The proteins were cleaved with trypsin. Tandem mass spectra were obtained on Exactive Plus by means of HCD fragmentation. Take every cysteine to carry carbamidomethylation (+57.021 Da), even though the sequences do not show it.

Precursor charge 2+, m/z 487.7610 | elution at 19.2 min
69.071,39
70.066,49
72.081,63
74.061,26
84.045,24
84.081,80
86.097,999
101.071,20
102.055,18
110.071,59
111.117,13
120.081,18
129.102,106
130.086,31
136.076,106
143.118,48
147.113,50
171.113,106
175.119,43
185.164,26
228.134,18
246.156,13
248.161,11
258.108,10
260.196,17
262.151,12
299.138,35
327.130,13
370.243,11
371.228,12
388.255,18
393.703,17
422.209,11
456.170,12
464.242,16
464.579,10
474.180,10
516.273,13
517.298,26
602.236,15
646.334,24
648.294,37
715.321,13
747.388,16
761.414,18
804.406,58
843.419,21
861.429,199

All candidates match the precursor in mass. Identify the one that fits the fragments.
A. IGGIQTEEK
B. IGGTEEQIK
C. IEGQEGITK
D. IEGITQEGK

B.

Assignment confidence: 99%
Fragment matches:
- 147.113: y1
- 260.196: y2
- 388.255: y3
- 517.298: y4
- 646.334: y5
- 747.388: y6
- 804.406: y7
- 861.429: y8
- 171.113: b2
- 228.134: b3
- 715.321: b7
- 129.102: y1-H2O
- 130.086: y1-NH3
- 370.243: y3-H2O
- 371.228: y3-NH3
- 393.703: y7-H2O++
- 843.419: y8-H2O
- 422.209: y8-H2O++
- 143.118: a2
- 258.108: int EQ
- 74.061: immonium T
- 84.045: immonium E-H2O
- 84.081: immonium K-NH3
- 86.097: immonium L/I
- 101.071: immonium Q
- 102.055: immonium E